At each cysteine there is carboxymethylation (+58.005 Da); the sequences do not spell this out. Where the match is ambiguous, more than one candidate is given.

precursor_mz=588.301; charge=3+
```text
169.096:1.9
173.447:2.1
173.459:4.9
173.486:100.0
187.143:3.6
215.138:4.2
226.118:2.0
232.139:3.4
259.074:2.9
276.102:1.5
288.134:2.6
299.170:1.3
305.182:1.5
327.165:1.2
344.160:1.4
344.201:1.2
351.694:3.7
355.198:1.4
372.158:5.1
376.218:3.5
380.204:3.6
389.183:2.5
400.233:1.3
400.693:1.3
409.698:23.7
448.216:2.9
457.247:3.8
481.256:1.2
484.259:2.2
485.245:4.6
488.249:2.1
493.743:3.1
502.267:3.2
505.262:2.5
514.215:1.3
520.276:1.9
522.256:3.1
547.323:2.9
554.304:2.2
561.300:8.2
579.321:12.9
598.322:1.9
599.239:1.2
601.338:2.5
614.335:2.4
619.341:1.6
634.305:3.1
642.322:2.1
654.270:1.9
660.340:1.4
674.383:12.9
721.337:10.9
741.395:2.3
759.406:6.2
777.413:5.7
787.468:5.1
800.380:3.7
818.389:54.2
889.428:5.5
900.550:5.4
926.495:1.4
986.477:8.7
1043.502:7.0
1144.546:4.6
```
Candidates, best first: {"LTFSAVTGPAPSEEAGTK": "99%"}
Mods: none
Chemical formula: C77H123N19O28
Theoretical neutral mass: 1761.8785 Da
Matched intensity: 44%
Cleavages seen: 12 of 17
Peak labels:
| m/z | ion |
|---|---|
| 169.096 | int. PA |
| 187.143 | a2 |
| 215.138 | b2 |
| 226.118 | int. GPA |
| 305.182 | y3 |
| 327.165 | int. TGPA |
| 355.198 | int. VTGP |
| 376.218 | y4 |
| 400.693 | y8-18^2+ |
| 409.698 | y8^2+ |
| 493.743 | y10^2+ |
| 502.267 | b5-18 |
| 505.262 | y5 |
| 514.215 | int. PSEEA |
| 520.276 | b5 |
| 522.256 | y11^2+ |
| 601.338 | b6-18 |
| 619.341 | b6 |
| 634.305 | y6 |
| 721.337 | y7 |
| 759.406 | b8-18 |
| 777.413 | b8 |
| 800.380 | y8-18 |
| 818.389 | y8 |
| 889.428 | y9 |
| 986.477 | y10 |
| 1043.502 | y11 |
| 1144.546 | y12 |
Further peaks fit a co-eluting peptide: QM(+15.99)LIIITDGR, charge 2, m/z 588.33; its peaks: y2 232.139, b2 276.102, b3 389.183, y4 448.216, y5 561.300, y6 674.383, y7 787.468, y8 900.550

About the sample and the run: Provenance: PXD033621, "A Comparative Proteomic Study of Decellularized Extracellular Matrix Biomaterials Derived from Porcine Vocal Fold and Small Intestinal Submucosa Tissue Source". Species of origin: Sus scrofa. The digestion used trypsin. Spectra from Orbitrap Fusion.